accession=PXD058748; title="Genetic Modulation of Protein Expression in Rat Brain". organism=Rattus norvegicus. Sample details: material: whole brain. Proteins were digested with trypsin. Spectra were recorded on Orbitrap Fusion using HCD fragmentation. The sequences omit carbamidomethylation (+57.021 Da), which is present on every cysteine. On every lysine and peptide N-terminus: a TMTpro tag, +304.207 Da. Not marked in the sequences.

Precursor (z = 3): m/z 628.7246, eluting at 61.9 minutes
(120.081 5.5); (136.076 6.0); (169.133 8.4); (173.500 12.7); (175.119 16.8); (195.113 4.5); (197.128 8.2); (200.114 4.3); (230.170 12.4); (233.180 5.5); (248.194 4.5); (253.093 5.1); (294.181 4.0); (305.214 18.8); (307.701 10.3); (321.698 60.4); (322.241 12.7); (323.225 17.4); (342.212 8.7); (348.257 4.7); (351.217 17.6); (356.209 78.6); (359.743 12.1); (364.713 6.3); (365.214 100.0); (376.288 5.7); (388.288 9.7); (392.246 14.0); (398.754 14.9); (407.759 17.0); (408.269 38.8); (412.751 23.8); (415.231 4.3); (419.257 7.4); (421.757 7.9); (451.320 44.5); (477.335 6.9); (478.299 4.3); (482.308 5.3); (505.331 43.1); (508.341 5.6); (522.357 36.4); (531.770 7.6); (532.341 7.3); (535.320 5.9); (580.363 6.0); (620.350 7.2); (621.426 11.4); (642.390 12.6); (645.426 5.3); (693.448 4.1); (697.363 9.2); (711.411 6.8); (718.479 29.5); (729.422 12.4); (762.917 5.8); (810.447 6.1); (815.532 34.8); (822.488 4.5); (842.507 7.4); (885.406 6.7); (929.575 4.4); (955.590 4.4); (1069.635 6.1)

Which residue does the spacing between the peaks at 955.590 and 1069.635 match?
Observed difference: 114.045. Matching residue: asparagine (N). Residue mass: 114.043.

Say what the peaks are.
| m/z | ion |
|---|---|
| 451.320 | y1 +K |
| 522.357 | y2 +A |
| 621.426 | y3 +V |
| 718.479 | y4 +P |
| 359.743 | y4++ |
| 815.532 | y5 +P |
| 408.269 | y5++ |
| 929.575 | y6 +N |
| 392.246 | b1 +S |
| 505.331 | b2 +L |
| 642.390 | b3 +H |
| 321.698 | b3++ |
| 729.422 | b4 +S |
| 365.214 | b4++ |
| 842.507 | b5 +I |
| 421.757 | b5++ |
| 955.590 | b6 +I |
| 478.299 | b6++ |
| 1069.635 | b7 +N |
| 535.320 | b7++ |
| 711.411 | b4-H2O |
| 356.209 | b4-H2O++ |
| 412.751 | b5-H2O++ |
| 477.335 | a2 |
| 169.133 | int(PV-CO) |
| 195.113 | int(PP) |
| 197.128 | int(PV) |
| 294.181 | int(PPV) |
| 305.214 | cleaved tag |

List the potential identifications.
SLHSIINPPVAK [99%]